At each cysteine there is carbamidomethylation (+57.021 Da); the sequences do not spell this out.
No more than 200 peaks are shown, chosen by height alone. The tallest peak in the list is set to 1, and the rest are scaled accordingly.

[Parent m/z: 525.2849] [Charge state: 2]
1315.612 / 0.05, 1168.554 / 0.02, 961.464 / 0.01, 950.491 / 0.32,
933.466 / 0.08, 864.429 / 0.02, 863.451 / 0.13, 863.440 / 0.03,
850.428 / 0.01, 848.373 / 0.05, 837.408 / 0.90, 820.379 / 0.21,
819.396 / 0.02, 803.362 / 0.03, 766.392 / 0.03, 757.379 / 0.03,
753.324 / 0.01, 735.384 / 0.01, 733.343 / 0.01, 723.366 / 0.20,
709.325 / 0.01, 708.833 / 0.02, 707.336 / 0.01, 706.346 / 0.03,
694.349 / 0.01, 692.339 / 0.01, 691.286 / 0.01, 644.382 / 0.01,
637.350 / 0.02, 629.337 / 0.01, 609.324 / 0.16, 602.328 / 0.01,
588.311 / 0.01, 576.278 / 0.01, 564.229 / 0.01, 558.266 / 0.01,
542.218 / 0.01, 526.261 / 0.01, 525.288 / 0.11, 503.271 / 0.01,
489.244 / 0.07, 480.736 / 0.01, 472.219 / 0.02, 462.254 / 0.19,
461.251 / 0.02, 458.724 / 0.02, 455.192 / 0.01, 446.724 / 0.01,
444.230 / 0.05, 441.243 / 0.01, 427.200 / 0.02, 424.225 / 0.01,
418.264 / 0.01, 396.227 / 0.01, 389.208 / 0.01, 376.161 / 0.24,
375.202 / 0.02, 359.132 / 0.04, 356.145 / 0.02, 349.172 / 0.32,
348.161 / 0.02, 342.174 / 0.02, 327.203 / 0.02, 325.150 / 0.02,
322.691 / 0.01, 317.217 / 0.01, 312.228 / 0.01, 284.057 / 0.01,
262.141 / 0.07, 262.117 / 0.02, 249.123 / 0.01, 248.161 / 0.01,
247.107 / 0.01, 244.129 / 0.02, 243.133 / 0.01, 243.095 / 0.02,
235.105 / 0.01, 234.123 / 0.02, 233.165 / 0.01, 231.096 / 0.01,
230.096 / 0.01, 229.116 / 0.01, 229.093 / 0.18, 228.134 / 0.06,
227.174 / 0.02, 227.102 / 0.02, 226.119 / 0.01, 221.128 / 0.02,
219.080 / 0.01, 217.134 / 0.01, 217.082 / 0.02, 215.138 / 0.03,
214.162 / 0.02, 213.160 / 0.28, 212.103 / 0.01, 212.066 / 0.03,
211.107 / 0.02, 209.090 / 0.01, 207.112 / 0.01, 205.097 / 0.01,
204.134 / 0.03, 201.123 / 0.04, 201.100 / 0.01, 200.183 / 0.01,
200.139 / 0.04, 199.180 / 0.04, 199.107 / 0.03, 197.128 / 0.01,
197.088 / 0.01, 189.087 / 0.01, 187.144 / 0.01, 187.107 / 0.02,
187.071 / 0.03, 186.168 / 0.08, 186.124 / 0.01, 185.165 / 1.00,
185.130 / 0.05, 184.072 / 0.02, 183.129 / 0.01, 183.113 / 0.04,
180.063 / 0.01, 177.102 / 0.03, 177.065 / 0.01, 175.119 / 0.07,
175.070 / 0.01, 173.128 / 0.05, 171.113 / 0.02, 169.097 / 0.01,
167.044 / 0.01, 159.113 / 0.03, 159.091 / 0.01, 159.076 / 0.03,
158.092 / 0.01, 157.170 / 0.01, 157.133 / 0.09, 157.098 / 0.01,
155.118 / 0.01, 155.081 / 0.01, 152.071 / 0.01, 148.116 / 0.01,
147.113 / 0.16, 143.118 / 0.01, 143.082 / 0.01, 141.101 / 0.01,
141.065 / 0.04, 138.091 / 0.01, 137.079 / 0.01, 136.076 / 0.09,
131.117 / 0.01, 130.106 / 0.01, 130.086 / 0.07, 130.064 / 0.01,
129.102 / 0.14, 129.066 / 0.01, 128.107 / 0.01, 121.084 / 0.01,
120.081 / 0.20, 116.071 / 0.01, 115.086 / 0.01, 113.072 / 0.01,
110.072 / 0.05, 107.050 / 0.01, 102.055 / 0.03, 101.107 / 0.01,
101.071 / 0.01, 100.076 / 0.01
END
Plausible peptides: unknown
Observed mass: 1048.555 Da

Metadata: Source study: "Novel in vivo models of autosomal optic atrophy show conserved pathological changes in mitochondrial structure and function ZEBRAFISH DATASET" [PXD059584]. In terms of species, the sample is from Danio rerio. Recorded for this sample: material: larval heads. The digesting enzyme was trypsin. Tandem mass spectra were obtained on Q Exactive. Fragment m/z values are singly charged equivalents where a charge could be assigned, and as recorded otherwise.